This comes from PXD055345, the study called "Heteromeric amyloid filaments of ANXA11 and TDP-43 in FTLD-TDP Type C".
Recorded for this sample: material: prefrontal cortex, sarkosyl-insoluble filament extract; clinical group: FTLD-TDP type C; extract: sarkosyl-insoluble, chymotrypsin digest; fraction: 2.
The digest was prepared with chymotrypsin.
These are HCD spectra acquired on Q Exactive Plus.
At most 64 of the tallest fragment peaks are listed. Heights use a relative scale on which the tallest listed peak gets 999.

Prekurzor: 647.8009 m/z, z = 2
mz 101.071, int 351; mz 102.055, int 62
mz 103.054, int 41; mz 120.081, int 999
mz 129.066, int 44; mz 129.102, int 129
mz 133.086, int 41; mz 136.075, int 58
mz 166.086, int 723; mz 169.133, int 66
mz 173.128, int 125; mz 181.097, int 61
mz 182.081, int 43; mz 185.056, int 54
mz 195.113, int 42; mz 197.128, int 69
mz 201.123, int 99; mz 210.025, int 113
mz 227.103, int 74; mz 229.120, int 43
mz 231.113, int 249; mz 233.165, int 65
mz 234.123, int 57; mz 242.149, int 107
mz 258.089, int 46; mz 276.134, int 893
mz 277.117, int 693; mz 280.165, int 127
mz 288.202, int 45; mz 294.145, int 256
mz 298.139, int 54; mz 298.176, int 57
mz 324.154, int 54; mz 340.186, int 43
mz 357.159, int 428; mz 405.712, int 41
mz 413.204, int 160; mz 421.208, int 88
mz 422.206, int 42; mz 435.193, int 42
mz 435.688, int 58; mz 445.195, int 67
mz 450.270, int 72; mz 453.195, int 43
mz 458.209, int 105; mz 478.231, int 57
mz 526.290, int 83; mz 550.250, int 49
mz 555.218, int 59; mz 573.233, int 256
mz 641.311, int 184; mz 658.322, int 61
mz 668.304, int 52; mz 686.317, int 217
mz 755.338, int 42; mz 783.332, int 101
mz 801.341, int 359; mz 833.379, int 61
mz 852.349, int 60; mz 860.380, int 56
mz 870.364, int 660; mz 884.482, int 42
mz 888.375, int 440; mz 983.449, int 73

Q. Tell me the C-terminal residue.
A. That is phenylalanine (F).

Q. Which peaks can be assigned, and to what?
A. immonium F = 120.081, y2-H2O = 276.134, y1 = 166.086, y2-NH3 = 277.117, b8-H2O = 870.364, b8 = 888.375, b3 = 357.159, b7 = 801.341, immonium Q = 101.071, y2 = 294.145, b5 = 573.233, b6 = 686.317, int PVTDLD = 641.311, int PVTD = 413.204, int PVT-H2O = 280.165, int VT-CO = 173.128, int IQ = 242.149, b4 = 458.209, b7-H2O = 783.332, int VT = 201.123, int PVTDL = 526.290, b9-H2O = 983.449, int PV = 197.128, int TDLD = 445.195, int PV-CO = 169.133, a6 = 658.322, b5-H2O = 555.218, int PVT = 298.176, a8 = 860.380, b6-H2O = 668.304, b2 = 258.089, int DL = 229.120

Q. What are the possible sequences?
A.
#1 C[Carbamidomethyl]PVTDLDSIQF 99%

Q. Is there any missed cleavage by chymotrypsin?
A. The peptide has 1, after L6.